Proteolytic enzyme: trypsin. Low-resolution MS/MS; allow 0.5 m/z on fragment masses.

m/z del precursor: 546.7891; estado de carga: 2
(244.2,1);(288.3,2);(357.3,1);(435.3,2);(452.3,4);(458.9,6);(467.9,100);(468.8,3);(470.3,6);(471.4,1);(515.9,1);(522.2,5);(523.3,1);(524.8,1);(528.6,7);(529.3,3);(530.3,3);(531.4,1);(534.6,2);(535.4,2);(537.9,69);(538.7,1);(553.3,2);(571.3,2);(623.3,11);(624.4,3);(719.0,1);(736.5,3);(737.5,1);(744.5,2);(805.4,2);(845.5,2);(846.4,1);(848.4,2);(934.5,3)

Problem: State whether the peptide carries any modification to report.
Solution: Yes, this peptide has oxidation on M8.

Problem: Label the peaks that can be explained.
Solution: 288.3 y2 +LR | 435.3 y3 +M(+15.99) | 522.2 y4 +S | 623.3 y5 +T | 736.5 y6 +L | 934.5 y8 +PT | 467.9 y8^2 | 470.3 b5 | 571.3 b6 +T | 805.4 b8 +SM(+15.99) | 458.9 y8-H2O^2 | 452.3 b5-H2O | 537.9 p-H2O^2 | 471.4 b5+i | 523.3 y4+i | 624.4 y5+i | 737.5 y6+i

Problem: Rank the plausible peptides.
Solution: GTPTLTSM(+15.99)LR
ID confidence: firm, 99%

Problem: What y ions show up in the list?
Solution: y2, y3, y4, y5, y6 and y8.

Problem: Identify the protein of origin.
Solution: Uncharacterized protein (A0A8W8HW99), residues 56 to 65; number of other genes with the same peptide: 1.

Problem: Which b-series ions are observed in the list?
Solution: b5, b6 and b8.

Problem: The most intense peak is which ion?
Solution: The peak at m/z 467.9 is assigned to y8^2, which represents the last 8 residues (PTLTSMLR), charge 2+.